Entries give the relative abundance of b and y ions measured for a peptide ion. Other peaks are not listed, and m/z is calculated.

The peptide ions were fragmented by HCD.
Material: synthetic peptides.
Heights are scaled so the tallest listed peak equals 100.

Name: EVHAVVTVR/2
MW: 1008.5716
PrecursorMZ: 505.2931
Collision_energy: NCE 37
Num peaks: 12
175.119 20 y1
274.187 2 y2
366.177 19 b3
375.235 8 y3
391.238 39 y7²⁺
437.214 5 b4
440.772 1 y8²⁺
474.303 23 y4
536.283 2 b5
573.372 57 y5
644.409 100 y6
781.468 20 y7

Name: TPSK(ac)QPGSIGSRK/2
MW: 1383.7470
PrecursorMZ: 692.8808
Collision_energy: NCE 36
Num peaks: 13
199.108 8 b2
447.267 6 y4
456.245 12 b4
550.315 2 y10²⁺
584.304 7 b5
593.831 2 y11²⁺
642.357 13 y12²⁺
647.383 2 y6
704.405 6 y7
801.458 100 y8
929.516 22 y9
1099.622 7 y10
1186.654 14 y11

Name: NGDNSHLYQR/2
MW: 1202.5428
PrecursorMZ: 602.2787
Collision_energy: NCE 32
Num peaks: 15
172.072 25 b2
175.119 39 y1
287.099 27 b3
303.178 25 y2
459.233 39 y7²⁺
466.241 100 y3
516.747 46 y8²⁺
545.257 77 y9²⁺
579.325 94 y4
716.384 61 y5
738.317 20 b7
803.416 52 y6
901.380 13 b8
917.459 45 y7
1032.486 14 y8

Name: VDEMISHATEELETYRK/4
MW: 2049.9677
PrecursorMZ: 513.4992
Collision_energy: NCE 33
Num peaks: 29
147.113 13 y1
215.103 38 b2
284.166 14 y4²⁺
303.214 6 y2
344.145 8 b3
348.687 10 y5²⁺
405.229 13 y6²⁺
459.565 7 y11³⁺
466.277 23 y3
469.751 3 y7²⁺
488.576 8 y12³⁺
526.270 2 y13³⁺
534.272 3 y8²⁺
567.325 84 y4
569.951 7 y14³⁺
584.796 6 y9²⁺
612.965 3 y15³⁺
620.314 13 y10²⁺
651.307 15 y16³⁺
688.844 35 y11²⁺
696.367 100 y5
732.360 61 y12²⁺
788.902 29 y13²⁺
809.452 38 y6
854.422 33 y14²⁺
938.494 18 y7
1067.537 12 y8
1168.584 24 y9
1239.622 21 y10

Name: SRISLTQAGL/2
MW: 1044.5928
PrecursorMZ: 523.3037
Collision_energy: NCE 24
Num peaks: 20
132.102 34 y1
189.123 81 y2
244.140 5 b2
260.160 44 y3
329.698 4 b6²⁺
357.224 4 b3
388.219 12 y4
393.727 24 b7²⁺
429.246 47 b8²⁺
444.257 7 b4
457.756 41 b9²⁺
489.267 13 y5
557.341 32 b5
602.351 3 y6
658.388 29 b6
689.383 2 y7
786.447 100 b7
802.467 2 y8
857.484 97 b8
914.505 53 b9

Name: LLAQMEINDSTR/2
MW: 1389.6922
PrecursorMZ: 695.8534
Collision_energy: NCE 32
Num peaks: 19
175.119 9 y1
227.175 74 b2
276.167 3 y2
298.213 14 b3
363.199 29 y3
426.271 7 b4
478.226 12 y4
483.221 2 y8²⁺
547.251 2 y9²⁺
557.312 3 b5
582.769 1 y10²⁺
592.269 41 y5
686.354 3 b6
705.353 47 y6
834.395 68 y7
965.436 100 y8
1093.494 32 y9
1164.531 80 y10
1277.615 5 y11